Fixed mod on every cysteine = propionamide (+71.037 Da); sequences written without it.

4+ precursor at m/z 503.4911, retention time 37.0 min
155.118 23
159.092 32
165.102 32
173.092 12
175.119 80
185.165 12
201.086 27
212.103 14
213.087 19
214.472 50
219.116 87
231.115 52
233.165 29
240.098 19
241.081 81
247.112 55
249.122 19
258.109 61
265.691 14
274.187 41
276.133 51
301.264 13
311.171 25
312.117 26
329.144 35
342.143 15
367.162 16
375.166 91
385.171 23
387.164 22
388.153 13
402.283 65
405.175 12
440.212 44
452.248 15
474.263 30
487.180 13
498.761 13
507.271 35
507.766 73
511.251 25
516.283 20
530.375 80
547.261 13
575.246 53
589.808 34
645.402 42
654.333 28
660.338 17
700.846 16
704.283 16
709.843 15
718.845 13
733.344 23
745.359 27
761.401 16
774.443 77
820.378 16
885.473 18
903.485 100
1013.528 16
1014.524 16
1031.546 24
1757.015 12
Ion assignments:
175.119: y1 +R
274.187: y2 +V
402.283: y3 +K
530.375: y4 +K
265.691: y4++
645.402: y5 +D
774.443: y6 +E
903.485: y7 +E
452.248: y7++
1031.546: y8 +Q
516.283: y8++
589.808: y9++ +F
654.333: y10++ +E
718.845: y11++ +E
247.112: b2 +M[Oxidation]V
375.166: b3 +Q
575.246: b5 +EA
704.283: b6 +E
885.473: y7-H2O
1013.528: y8-H2O
1014.524: y8-NH3
507.271: y8-H2O++
507.766: y8-NH3++
709.843: y11-H2O++
745.359: y12-H2O++
311.171: b3-CH4SO
440.212: b4-CH4SO
487.180: b4-NH3
511.251: b5-CH4SO
219.116: a2
173.092: int(EA-CO)
201.086: int(EA)
240.098: int(QE-H2O)
258.109: int(QE)
276.133: int(FQ)
329.144: int(QEA)
387.164: int(EFQ-H2O)
405.175: int(EFQ)
Candidate sequences:
- M[Oxidation]VQEAEEFQEEDKKVR - near certain, 99%
Calculated monoisotopic mass: 2009.9364 Da
Mass error: -0.6 ppm
Matched intensity: 70%
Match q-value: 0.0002
Protein: Uncharacterized protein (PANT1444_LOCUS8548, A0A7S0EII7)
Residues: 558-573
Order taken from the database: M1-V2, E4-A5

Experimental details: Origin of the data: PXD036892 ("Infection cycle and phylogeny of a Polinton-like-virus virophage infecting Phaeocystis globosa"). Conditions of this sample: method: Q Exactive HF. enzyme=trypsin. Ions fragmented via HCD.